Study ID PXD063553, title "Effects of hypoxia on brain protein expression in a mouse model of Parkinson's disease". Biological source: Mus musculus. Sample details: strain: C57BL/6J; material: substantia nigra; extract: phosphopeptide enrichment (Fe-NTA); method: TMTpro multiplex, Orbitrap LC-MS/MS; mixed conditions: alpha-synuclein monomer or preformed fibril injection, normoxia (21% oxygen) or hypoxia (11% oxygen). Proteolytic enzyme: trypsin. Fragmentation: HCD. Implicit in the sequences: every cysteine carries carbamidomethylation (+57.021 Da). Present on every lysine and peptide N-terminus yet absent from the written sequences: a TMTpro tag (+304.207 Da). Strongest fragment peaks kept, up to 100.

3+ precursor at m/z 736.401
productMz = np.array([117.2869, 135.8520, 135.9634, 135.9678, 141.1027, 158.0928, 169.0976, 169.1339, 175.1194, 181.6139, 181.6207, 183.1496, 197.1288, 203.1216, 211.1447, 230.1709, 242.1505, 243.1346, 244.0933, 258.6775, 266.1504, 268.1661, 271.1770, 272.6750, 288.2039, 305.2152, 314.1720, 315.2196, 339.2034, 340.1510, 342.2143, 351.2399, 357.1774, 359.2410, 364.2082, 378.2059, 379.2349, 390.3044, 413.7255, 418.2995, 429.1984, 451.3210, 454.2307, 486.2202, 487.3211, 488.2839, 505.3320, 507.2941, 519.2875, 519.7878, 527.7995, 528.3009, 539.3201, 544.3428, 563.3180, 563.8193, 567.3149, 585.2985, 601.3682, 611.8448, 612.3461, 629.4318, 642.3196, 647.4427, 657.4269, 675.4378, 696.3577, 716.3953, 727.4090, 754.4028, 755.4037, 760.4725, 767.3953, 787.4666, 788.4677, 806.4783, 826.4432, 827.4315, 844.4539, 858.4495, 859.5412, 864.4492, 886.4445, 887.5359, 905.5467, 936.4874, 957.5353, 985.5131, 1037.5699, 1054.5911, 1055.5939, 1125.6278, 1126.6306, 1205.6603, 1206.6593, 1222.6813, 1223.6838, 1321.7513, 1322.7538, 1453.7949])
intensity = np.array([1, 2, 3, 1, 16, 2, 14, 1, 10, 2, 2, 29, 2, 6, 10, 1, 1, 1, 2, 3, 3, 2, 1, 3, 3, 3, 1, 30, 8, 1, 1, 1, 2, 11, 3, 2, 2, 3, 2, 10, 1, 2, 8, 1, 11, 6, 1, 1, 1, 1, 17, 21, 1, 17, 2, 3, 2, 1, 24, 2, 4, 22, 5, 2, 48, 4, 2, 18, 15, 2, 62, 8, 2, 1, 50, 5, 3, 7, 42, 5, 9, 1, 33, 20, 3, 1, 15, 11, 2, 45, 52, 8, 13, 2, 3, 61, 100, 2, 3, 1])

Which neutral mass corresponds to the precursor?
Neutral mass = 3 × (m/z − 1.00728) = 2206.181 Da.

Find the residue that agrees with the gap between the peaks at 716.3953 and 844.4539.
Gap: 128.0586 | Match: glutamine (Q) | Residue mass: 128.0586

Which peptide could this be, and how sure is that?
{"LS(ph)GIMVPAPIQDLEALR": 0.99}

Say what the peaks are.
141.1027: int. PA-CO, 158.0928: y1-NH3, 169.0976: int. PA, 169.1339: int. VP-CO, 175.1194: y1, 183.1496: int. PI-CO, 197.1288: int. VP, 211.1447: int. PI, 242.1505: int. IQ, 243.1346: int. LE, 244.0933: int. QD, 266.1504: int. PAP, 268.1661: int. VPA, 271.1770: y2-NH3, 288.2039: y2, 305.2152: whole tag, 314.1720: int. LEA, 339.2034: int. PIQ, 342.2143: y3-NH3, 357.1774: int. IQD, 359.2410: y3, 379.2349: int. PAPI, 390.3044: a1, 413.7255: y7-H2O++, 418.2995: b1, 429.1984: int. DLEA, 454.2307: int. PIQD, 486.2202: int. QDLE, 487.3211: b2-H3PO4, 488.2839: y4, 507.2941: int. PAPIQ, 519.2875: y9-NH3++, 519.7878: y9-NH3++ M+1, 527.7995: y9++, 528.3009: y9++ M+1, 544.3428: b3-H3PO4, 563.3180: y10++, 567.3149: int. PIQDL, 585.2985: b2, 601.3682: y5, 611.8448: y11++, 642.3196: b3, 657.4269: b4-H3PO4, 696.3577: int. PIQDLE, 716.3953: y6, 727.4090: a4, 755.4037: b4, 788.4677: b5-H3PO4, 826.4432: y7-H2O, 827.4315: y7-NH3, 844.4539: y7, 858.4495: a5, 886.4445: b5, 887.5359: b6-H3PO4, 957.5353: y8, 985.5131: b6, 1037.5699: y9-NH3, 1054.5911: y9, 1055.5939: y9 M+1, 1125.6278: y10, 1205.6603: y11-NH3, 1206.6593: y11-NH3 M+1, 1222.6813: y11, 1321.7513: y12, 1322.7538: y12 M+1

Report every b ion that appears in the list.
b1, b2, b3, b4, b5 and b6.

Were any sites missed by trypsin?
No missed sites.

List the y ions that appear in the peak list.
y1, y2, y3, y4, y5, y6, y7, y8, y9, y10, y11 and y12.